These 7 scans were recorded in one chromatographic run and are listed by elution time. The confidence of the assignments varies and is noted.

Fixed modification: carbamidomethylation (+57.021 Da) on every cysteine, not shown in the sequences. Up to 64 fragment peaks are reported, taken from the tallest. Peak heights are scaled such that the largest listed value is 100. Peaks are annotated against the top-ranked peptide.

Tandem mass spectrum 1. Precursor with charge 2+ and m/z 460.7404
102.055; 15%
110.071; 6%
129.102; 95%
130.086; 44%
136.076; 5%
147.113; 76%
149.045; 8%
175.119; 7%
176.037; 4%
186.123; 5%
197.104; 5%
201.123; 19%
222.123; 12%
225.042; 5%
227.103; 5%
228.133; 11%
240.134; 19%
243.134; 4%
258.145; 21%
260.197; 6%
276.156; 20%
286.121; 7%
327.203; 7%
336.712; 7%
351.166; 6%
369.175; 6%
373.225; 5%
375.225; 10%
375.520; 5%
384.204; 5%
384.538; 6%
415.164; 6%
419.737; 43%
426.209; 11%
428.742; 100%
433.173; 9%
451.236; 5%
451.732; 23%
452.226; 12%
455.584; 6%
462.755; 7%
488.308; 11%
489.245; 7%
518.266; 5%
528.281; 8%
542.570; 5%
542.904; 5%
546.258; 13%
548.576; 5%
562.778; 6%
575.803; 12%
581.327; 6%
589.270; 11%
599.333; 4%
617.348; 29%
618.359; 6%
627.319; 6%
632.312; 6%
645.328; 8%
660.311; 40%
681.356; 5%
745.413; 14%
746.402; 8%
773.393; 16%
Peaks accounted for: -
Best hit: unidentified

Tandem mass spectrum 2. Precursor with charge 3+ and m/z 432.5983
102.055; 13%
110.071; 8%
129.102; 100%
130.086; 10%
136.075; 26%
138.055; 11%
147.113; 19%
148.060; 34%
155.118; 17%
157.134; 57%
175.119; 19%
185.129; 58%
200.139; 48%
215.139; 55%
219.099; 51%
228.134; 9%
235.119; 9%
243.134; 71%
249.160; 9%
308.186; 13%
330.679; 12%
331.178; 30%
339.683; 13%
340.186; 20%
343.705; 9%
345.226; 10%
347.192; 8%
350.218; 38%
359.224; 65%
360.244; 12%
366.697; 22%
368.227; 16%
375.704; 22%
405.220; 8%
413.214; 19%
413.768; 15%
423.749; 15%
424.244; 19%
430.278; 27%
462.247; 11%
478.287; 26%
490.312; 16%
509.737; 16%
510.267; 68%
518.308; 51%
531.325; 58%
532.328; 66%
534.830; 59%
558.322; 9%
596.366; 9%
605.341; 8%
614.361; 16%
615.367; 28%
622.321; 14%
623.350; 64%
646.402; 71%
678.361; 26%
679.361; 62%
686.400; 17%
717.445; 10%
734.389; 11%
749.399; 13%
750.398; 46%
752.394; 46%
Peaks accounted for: -
Best hit: none found

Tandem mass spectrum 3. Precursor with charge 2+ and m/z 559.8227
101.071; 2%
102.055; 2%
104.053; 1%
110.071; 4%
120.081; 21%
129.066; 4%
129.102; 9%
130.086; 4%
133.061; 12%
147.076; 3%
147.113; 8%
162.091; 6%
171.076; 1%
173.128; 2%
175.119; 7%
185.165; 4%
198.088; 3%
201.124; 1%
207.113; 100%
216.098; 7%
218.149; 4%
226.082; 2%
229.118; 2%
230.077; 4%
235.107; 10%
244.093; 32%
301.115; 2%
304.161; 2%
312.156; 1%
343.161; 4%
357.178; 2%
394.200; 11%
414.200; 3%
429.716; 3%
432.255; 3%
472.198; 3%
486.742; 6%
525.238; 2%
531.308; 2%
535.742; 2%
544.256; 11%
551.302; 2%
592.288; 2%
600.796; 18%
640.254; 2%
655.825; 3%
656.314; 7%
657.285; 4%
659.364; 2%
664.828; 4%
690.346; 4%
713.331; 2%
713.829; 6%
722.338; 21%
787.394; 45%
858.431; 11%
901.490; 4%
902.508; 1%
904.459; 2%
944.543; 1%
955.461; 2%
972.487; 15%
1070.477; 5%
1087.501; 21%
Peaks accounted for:
* 147.113 = y1
* 218.149 = y2
* 531.308 = b4
* 659.364 = b5
* 901.490 = b7
* 129.102 = y1-H2O
* 130.086 = y1-NH3
* 201.124 = y2-NH3
* 551.302 = p-NH3 2+
* 101.071 = imm(Q)
* 102.055 = imm(E)
* 120.081 = imm(F)
Best hit: RQFVQELAK
Confidence: toss-up, 45%

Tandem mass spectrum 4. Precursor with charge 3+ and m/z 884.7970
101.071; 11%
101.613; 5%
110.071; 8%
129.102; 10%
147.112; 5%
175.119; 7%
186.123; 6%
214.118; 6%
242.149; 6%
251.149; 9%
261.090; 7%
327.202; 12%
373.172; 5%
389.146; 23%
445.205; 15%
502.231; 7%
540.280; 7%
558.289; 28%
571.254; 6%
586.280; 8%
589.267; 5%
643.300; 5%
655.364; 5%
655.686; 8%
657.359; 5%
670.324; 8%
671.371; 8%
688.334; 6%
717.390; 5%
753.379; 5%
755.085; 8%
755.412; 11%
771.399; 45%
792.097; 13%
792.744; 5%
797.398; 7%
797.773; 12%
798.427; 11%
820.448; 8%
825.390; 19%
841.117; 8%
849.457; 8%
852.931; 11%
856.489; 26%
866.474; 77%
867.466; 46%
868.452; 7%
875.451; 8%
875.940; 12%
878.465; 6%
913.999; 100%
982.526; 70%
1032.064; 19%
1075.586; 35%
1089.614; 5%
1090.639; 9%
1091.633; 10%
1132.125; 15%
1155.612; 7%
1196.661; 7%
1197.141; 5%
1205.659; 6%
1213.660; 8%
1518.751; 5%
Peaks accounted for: -
Best hit: no reliable match

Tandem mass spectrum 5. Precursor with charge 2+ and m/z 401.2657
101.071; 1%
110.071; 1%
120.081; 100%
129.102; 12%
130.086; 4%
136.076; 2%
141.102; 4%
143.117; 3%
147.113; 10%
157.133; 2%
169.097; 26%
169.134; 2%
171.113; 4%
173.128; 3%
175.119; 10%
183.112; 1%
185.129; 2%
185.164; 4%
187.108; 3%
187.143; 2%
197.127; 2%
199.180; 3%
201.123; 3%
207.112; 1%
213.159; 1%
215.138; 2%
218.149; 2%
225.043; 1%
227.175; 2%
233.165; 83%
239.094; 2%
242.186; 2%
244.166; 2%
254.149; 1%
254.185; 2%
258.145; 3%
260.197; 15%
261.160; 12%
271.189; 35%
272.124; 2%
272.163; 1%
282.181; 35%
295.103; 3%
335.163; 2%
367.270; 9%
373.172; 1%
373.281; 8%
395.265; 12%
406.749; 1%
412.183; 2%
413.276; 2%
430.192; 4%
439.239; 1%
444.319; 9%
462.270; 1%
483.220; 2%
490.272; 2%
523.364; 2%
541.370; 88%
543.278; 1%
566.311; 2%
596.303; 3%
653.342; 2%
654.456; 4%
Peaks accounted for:
* 147.113 = y1
* 260.197 = y2
* 373.281 = y3
* 444.319 = y4
* 541.370 = y5
* 271.189 = y5 2+
* 654.456 = y6
* 261.160 = b2
* 129.102 = y1-H2O
* 130.086 = y1-NH3
* 242.186 = y2-H2O
* 233.165 = a2
* 141.102 = PA-CO internal
* 157.133 = AI-CO internal
* 169.097 = PA internal
* 185.129 = AI internal
* 199.180 = IL-CO internal
* 227.175 = IL internal
* 282.181 = LPA internal
* 395.265 = LPAI internal
* 120.081 = imm(F)
Best hit: FLPAILK
Confidence: very likely, 95%
Theoretical neutral mass: 800.5160 Da
Residues the ladder does not order: none

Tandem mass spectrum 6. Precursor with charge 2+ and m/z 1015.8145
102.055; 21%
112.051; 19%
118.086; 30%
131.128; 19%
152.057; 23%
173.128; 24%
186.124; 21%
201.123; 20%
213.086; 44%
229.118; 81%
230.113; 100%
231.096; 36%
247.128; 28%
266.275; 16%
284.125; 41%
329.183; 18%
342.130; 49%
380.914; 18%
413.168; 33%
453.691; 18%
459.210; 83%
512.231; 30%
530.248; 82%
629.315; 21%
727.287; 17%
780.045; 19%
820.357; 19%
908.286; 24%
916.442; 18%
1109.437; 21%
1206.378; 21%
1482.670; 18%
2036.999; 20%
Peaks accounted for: -
Best hit: no confident match

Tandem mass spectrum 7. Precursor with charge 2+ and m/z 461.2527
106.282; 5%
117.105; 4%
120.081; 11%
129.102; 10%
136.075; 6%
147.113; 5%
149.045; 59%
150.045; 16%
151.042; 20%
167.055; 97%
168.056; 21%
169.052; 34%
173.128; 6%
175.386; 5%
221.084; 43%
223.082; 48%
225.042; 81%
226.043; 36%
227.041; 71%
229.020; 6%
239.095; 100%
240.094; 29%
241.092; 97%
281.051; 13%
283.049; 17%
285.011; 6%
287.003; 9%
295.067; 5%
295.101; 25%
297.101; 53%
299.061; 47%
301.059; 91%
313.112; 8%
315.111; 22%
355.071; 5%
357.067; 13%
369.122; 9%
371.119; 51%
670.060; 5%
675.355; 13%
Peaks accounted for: -
Best hit: unidentified

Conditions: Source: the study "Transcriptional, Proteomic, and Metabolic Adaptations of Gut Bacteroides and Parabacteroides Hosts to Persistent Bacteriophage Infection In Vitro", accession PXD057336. Peptides were generated by digestion with trypsin. For these measurements the instrument was Orbitrap Exploris 480 and fragmentation was done by HCD.